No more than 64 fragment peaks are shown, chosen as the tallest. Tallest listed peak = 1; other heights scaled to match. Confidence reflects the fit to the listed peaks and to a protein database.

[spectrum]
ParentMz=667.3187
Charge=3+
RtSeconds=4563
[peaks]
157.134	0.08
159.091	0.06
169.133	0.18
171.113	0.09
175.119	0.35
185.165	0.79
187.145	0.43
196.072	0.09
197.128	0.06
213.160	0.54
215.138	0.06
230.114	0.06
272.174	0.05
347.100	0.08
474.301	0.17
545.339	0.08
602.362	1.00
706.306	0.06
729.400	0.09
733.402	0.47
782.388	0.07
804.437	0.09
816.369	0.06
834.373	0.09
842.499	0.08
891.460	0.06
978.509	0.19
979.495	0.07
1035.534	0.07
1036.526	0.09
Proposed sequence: IVFAC(+57.02)DAGMGSSAMGASVLR
Confidence in the match: 0.99
Other contenders: -
Modified residues: carbamidomethylation on C5
Theoretical neutral mass: 1998.9325 Da
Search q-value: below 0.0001
Assigned peaks: y6 at 602.36, a2 at 185.17, b2 at 213.16, y7 at 733.40, y1 at 175.12, y10 at 978.51, y4 at 474.30, b8 at 834.37, y8 at 804.44, y5 at 545.34, internal-AC(+57.02)D at 347.10, y11 at 1035.53, b8-H2O at 816.37, y9 at 891.46

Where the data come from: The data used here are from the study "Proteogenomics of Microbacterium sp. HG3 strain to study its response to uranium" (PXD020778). The specimen is from Microbacterium sp. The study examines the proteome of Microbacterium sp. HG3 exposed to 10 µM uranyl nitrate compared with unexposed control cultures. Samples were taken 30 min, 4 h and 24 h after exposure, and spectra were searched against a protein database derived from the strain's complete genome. The sample: strain: HG3. The peptides come from proteins digested with trypsin. Note that the instrument was Q Exactive HF.